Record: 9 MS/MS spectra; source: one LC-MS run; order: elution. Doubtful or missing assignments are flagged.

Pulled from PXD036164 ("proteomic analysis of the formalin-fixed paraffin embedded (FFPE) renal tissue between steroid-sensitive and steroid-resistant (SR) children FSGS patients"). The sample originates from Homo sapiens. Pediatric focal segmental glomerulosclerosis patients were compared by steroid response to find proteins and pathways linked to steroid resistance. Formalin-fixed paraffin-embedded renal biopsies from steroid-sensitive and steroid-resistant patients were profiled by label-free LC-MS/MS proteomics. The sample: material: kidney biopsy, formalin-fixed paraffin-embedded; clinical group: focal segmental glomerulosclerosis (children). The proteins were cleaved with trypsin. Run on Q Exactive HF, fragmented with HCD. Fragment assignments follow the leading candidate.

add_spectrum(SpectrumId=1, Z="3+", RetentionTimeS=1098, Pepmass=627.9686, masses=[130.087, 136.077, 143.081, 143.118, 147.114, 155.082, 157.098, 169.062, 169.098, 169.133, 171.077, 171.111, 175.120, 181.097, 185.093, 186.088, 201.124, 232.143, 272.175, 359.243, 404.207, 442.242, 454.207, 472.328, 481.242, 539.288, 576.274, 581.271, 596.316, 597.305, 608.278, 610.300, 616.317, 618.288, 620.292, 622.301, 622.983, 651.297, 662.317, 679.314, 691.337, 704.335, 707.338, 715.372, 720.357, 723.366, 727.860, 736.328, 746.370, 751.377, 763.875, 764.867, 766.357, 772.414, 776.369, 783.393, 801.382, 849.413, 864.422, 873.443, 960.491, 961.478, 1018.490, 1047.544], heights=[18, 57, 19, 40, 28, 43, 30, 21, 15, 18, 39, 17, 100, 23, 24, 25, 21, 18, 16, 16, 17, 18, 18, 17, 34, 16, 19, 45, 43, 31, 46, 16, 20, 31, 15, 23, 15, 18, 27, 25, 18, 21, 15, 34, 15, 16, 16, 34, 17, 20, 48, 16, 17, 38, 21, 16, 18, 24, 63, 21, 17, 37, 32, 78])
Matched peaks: 136.077: Y immonium | 169.062: b2-NH3+ | 175.120: y1+ | 181.097: y3++ | 186.088: b2+ | 232.143: y2+ | 481.242: y9++ | 581.271: y5+ | 622.301: y12++ | 707.338: y14++ | 736.328: b8+ | 751.377: y7+ | 763.875: y15++ | 864.422: y8+ | 961.478: y9+ | 1018.490: y10+
Best candidate: GQP(ox)GP(ox)P(ox)GPQGPP(ox)GIGYEGR (prob. 0.65); else GQP(ox)GPP(ox)GP(ox)QGPP(ox)GIGYEGR (prob. 0.05)
Same sequence; the site is what is uncertain.

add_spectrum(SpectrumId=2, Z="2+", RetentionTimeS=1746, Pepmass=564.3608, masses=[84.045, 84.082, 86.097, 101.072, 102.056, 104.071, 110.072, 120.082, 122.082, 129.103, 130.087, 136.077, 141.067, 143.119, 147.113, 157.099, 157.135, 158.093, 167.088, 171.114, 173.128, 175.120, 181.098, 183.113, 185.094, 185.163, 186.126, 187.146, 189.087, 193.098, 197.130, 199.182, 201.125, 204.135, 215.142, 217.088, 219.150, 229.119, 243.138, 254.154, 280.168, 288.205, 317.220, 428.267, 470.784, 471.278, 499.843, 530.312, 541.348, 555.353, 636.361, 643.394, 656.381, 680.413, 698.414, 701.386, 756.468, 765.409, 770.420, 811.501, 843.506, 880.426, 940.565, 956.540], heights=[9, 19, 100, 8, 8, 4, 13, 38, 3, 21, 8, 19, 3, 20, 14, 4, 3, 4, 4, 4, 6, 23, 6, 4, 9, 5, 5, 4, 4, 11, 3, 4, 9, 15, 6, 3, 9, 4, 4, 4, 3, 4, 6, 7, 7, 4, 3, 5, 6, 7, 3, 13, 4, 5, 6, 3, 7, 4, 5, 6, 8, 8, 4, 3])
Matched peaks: none made
Best candidate: unassigned

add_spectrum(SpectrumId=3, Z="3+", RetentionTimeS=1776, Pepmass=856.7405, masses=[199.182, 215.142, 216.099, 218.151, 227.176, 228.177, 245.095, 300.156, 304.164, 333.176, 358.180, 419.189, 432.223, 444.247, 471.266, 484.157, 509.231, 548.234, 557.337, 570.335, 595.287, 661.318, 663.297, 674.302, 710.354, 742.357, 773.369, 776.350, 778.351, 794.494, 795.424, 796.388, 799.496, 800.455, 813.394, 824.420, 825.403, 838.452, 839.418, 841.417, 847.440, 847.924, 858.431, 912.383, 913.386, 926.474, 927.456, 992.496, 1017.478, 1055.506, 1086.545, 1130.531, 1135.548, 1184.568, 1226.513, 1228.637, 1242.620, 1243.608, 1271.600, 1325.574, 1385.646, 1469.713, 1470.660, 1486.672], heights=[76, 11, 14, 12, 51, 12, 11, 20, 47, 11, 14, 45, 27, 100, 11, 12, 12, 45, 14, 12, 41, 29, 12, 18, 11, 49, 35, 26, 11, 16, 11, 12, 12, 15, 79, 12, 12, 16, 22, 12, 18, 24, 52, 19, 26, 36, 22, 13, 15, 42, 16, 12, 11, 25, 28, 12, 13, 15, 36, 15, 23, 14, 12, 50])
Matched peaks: 304.164: y2+ | 358.180: internal-PM(ox)I | 419.189: y3+ | 444.247: b4+ | 471.266: internal-PM(ox)IL | 509.231: b9++ | 548.234: y4+ | 570.335: internal-PM(ox)ILV | 661.318: y5+ | 663.297: y11++ | 674.302: b6+ | 773.369: b7+ | 776.350: y6+ | 1130.531: b10+ | 1226.513: y10+ | 1243.608: b11+ | 1325.574: y11+
Best candidate: VKDTDDVPM(ox)ILVGNKC(triox)DLEDER (prob. 0.70); else VKDTDDVP(ox)MILVGNKC(triox)DLEDER (prob. 0.10)
Same sequence; the site is what is uncertain.

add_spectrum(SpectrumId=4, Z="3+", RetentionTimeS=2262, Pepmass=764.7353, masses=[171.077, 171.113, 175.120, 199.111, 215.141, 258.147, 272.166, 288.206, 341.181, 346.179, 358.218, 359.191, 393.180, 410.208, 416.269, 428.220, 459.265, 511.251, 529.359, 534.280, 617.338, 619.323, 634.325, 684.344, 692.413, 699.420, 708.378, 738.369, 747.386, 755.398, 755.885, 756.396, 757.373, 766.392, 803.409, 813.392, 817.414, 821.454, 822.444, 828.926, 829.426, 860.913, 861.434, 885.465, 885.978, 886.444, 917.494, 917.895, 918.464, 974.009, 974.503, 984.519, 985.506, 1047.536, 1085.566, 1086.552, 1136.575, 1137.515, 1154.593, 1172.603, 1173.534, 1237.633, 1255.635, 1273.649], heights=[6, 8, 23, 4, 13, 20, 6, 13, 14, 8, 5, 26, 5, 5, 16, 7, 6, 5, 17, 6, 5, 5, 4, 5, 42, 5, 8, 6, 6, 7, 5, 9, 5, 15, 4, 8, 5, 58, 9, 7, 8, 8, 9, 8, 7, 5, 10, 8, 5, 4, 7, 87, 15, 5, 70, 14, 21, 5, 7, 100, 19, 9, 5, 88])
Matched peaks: 171.113: a2+ | 175.120: y1+ | 199.111: b2+ | 346.179: b3+ | 428.220: y7++ | 459.265: b4+ | 708.378: y6+ | 738.369: y12++ | 817.414: y14++ | 828.926: y15-CH4SO++ | 829.426: y15-CH4SO++ M+1 | 860.913: y15++ | 974.009: y17++ | 974.503: y17++ M+1 | 1047.536: y18++
Best candidate: TPFLLSGTSYK(me)DLM(ox)PHDLAR (prob. 0.30); else TPFLLSGTSYKD(me)LM(ox)PHDLAR (prob. 0.05)
Same sequence; the site is what is uncertain.

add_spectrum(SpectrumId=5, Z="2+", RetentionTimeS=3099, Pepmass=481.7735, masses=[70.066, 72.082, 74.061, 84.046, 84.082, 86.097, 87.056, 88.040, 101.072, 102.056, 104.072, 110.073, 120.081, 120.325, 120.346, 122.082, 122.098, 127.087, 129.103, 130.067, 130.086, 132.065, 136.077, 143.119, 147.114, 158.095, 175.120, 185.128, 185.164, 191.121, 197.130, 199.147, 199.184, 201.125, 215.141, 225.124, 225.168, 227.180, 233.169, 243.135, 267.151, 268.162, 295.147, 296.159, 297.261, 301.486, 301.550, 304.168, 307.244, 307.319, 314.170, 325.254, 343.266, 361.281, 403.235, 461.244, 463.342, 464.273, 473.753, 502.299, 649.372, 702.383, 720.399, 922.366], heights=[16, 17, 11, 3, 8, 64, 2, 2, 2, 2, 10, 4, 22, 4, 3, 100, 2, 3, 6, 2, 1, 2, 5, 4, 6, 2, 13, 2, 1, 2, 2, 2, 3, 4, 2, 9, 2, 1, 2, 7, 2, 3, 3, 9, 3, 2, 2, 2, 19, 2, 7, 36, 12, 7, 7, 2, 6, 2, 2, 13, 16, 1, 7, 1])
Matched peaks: 72.082: V immonium | 74.061: T immonium | 84.046: E-H2O immonium | 86.097: L/I immonium | 102.056: E immonium | 120.081: F immonium | 158.095: y1-NH3+ | 175.120: y1+ | 215.141: a2+ | 225.124: b2-H2O+ | 243.135: b2+ | 296.159: b3-H2O+ | 304.168: y2+ | 314.170: b3+ | 403.235: y3+ | 461.244: b4+ | 502.299: y4+ | 649.372: y5+ | 702.383: y6-H2O+ | 720.399: y6+
Best candidate: (fo)-ITAFVVER (prob. 0.90)

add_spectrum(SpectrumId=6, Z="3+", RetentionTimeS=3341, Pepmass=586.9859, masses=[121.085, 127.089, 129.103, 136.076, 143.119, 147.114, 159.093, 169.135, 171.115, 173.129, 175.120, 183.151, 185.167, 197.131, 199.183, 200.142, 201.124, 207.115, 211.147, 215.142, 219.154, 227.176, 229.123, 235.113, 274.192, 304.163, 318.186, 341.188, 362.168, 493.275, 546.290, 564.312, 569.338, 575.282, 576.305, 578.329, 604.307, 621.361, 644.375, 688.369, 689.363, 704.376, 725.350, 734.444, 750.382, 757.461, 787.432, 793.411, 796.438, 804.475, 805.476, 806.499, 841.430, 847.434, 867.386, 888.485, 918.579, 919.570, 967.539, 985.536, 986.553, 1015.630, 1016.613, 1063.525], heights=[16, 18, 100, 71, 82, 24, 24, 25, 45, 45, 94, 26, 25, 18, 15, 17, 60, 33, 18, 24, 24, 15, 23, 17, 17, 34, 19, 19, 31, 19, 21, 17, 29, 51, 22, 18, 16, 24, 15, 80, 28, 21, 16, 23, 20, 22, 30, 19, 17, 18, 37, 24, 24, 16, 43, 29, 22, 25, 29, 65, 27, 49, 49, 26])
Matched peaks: 143.119: a2+ | 171.115: b2+ | 175.120: y1+ | 274.192: y2+ | 318.186: b3+ | 493.275: y8++ | 575.282: y4+ | 688.369: y5+ | 787.432: y6+ | 888.485: y7+ | 967.539: y8-H2O+ | 985.536: y8+
Best candidate: AVFVDLEPTVIDE(cam)VR (prob. 0.40); else AVFVDLEPTVID(cam)EVR (prob. 0.30)
Same sequence; the site is what is uncertain.

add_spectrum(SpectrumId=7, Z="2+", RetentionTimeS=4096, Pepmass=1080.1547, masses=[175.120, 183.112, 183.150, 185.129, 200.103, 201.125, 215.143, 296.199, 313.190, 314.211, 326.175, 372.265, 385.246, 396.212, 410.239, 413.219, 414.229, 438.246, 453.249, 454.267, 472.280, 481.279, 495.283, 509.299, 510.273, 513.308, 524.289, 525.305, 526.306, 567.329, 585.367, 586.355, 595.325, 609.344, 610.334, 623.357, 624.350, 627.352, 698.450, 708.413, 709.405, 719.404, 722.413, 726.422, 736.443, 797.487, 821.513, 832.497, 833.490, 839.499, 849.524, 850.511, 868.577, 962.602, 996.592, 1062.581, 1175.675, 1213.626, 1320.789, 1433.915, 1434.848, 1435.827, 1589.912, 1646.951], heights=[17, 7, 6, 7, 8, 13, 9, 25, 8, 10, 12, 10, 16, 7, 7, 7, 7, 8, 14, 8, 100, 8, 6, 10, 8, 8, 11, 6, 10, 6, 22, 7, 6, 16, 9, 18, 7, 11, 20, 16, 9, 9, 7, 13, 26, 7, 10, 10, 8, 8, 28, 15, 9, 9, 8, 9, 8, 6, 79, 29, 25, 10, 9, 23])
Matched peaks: 183.112: b2-H2O+ | 185.129: internal-IA | 200.103: internal-AQ | 201.125: b2+ | 215.143: internal-TI | 296.199: b3-H2O+ | 313.190: internal-IAQ | 314.211: b3+ | 326.175: internal-PK(succ) | 385.246: b4+ | 453.249: internal-PNIQ | 454.267: y3-H2O+ | 472.280: y3+ | 513.308: b5+ | 524.289: internal-PNIQA | 585.367: y4+ | 609.344: b7-H2O+ | 610.334: b7-NH3+ | 623.357: internal-PNIQAV | 627.352: b7+ | 698.450: y5+ | 708.413: b8-H2O+ | 709.405: b8-NH3+ | 726.422: b8+ | 839.499: b9+ | 1320.789: y11+
Best candidate: VTIAQGGVLPNIQAVLLPK(succ)K (prob. 0.85); else VTIAQGGVLPNIQAVLLPKK(succ) (prob. 0.05)
Same sequence; the site is what is uncertain.

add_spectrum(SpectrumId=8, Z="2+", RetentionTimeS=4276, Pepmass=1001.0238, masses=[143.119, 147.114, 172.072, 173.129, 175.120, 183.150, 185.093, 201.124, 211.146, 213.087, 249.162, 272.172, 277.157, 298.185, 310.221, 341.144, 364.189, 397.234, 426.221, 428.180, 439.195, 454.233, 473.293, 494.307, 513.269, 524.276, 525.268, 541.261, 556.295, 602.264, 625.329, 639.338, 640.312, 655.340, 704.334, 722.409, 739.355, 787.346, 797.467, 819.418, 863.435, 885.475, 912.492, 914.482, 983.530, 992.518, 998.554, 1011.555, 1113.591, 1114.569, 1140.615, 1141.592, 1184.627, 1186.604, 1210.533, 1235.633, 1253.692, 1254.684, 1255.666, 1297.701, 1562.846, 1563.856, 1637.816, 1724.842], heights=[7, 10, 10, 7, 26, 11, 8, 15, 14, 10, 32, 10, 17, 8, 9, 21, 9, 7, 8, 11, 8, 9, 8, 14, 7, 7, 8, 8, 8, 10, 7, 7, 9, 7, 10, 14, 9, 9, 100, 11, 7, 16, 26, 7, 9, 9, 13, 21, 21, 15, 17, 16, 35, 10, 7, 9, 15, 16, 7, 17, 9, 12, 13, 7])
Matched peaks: 147.114: y1+ | 249.162: a2+ | 277.157: b2+ | 341.144: internal-PDQ | 364.189: b3+ | 428.180: internal-SPDQ | 454.233: internal-PDQL | 525.268: internal-PDQLA | 704.334: b6+ | 722.409: y5+ | 819.418: y13++ | 885.475: y6+ | 992.518: precursor-NH3++ | 998.554: y7+ | 1113.591: y8+ | 1184.627: y9+ | 1297.701: y10+ | 1637.816: y13+ | 1724.842: y14+
Best candidate: YISPDQLADLYK(succ)SFIK (prob. 0.90)

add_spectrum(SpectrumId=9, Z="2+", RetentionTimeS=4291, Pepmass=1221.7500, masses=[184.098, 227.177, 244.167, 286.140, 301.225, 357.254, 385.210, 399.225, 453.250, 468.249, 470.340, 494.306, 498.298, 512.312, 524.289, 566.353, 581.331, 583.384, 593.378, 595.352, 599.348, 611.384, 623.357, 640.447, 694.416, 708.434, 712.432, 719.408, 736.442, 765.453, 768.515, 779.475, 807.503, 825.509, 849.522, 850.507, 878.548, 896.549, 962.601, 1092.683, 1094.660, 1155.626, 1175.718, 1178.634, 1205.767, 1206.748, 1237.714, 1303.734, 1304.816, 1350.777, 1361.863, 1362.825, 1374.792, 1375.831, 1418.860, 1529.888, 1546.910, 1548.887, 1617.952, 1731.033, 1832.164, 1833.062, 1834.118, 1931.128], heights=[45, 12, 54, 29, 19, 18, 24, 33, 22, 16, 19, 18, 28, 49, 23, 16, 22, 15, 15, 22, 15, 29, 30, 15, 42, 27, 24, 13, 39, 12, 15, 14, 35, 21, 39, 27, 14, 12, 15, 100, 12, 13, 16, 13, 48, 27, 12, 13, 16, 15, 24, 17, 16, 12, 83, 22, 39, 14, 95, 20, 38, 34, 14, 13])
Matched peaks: 227.177: b2+ | 244.167: y2+ | 286.140: internal-GK(succ) | 357.254: y3+ | 385.210: internal-GK(succ)V | 399.225: internal-LGK(succ) | 453.250: internal-PNIQ | 470.340: y4+ | 494.306: b4-H2O+ | 498.298: internal-LGK(succ)V | 512.312: b4+ | 524.289: internal-PNIQA | 583.384: a5+ | 611.384: b5+ | 623.357: internal-PNIQAV | 640.447: y6+ | 694.416: b6-H2O+ | 712.432: b6+ | 765.453: y15-NH3++ | 807.503: b7-H2O+ | 825.509: b7+ | 878.548: b8-H2O+ | 896.549: b8+ | 1092.683: y10+ | 1205.767: y11+ | 1237.714: b12+ | 1304.816: y12+ | 1350.777: b13+ | 1361.863: y13+ | 1418.860: y14+ | 1529.888: y15-NH3+ | 1546.910: y15+ | 1617.952: y16+ | 1731.033: y17+
Best candidate: LLGK(succ)VTIAQGGVLPNIQAVLLPK (prob. 0.90)